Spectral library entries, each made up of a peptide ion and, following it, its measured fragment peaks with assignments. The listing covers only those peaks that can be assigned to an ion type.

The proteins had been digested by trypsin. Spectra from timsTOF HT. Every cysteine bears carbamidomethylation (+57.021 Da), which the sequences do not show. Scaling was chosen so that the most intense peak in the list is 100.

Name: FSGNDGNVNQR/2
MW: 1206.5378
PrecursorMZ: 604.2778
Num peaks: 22
287.101 3 internal-GND
406.174 7 b4
417.221 48 y3
504.178 4 b5-NH3
516.289 23 y4
521.200 8 b5
522.232 9 y10-NH3(2+)
530.744 23 y10(2+)
561.197 4 b6-NH3
595.264 26 precursor-H2O(2+)
630.334 14 y5
670.330 6 y6-NH3
687.354 60 y6
773.314 5 b8-H2O
784.362 4 y7-H2O
802.383 40 y7
899.391 4 y8-NH3
916.419 14 y8
956.412 13 y9-NH3
973.447 61 y9
1060.477 18 y10
1207.550 100 precursor
Est. probability: 99%

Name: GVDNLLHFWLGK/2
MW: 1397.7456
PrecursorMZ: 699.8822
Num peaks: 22
272.123 2 b3
317.219 3 y3
471.256 1 a5
481.244 2 b5-H2O
482.233 2 b5-NH3
499.251 5 b5
503.297 4 y4
564.321 6 y9(2+)
584.302 3 internal-LHFW
584.337 2 a6
612.343 2 b6
621.836 5 y10(2+)
671.367 2 y11(2+)
749.393 6 b7
787.419 5 y6
879.453 1 b8-NH3
896.464 2 b8
900.510 10 y7
1082.546 3 b9
1195.617 4 b10
1242.669 3 y10
1398.757 100 precursor
Est. probability: 99%

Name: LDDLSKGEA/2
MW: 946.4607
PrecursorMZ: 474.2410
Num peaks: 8
344.140 29 b3
404.215 27 y4
491.249 16 y5
604.337 32 y6
702.341 19 y7-NH3
719.362 100 y7
816.370 14 y8-H2O
834.393 76 y8
Est. probability: 99%